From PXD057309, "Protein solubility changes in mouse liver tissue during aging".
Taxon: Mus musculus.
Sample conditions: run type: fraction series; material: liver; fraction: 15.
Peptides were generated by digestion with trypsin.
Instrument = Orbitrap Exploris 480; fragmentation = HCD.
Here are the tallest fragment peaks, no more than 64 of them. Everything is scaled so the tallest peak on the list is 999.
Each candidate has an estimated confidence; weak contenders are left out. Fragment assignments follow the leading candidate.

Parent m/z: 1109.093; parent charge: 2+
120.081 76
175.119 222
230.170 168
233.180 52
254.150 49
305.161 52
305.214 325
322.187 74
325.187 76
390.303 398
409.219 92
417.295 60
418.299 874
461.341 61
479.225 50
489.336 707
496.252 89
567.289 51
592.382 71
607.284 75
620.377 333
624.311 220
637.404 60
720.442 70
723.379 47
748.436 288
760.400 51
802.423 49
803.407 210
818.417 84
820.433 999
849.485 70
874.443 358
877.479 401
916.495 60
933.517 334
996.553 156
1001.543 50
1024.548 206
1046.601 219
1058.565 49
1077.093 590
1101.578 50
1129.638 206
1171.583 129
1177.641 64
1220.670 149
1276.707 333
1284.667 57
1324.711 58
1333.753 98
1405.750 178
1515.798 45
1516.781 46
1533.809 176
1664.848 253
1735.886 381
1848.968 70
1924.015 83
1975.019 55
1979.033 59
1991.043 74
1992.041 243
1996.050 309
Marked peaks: {"y1": 175.119, "y2": 322.187, "y3": 409.219, "y4": 496.252, "y5": 567.289, "y6": 624.311, "y7": 723.379, "y8": 820.433, "y9": 933.517, "y10": 1046.601, "b1": 418.299, "b2": 489.336, "b3": 620.377, "b4": 748.436, "b5": 877.479, "b6": 1024.548, "b7": 1171.583, "b8": 1284.667, "y2-17": 305.161, "y4-17": 479.225, "y6-17": 607.284, "y8-18": 802.423, "y8-17": 803.407, "y9-17": 916.495, "y11-64": 1129.638, "y12-64": 1276.707, "y13-64": 1405.750, "y14-64": 1533.809, "y15-64": 1664.848, "y16-64": 1735.886, "b8-64": 1220.670, "b9-64": 1333.753, "a1": 390.303, "a2": 461.341, "a3": 592.382, "a4": 720.442, "a5": 849.485, "a6": 996.553, "precursor-64^2+": 1077.093, "PVG internal": 254.150, "PVGA internal": 325.187, "Imm-F": 120.081, "cleaved tag": 305.214}
Candidate: (tmtpro)-LAMQEFM(ox)ILPVGASSFR (99%)
Modifications: a TMTpro tag on the N-terminus and oxidation on M7
Calculated mass: 2216.1658 Da
Residues the ladder does not order: none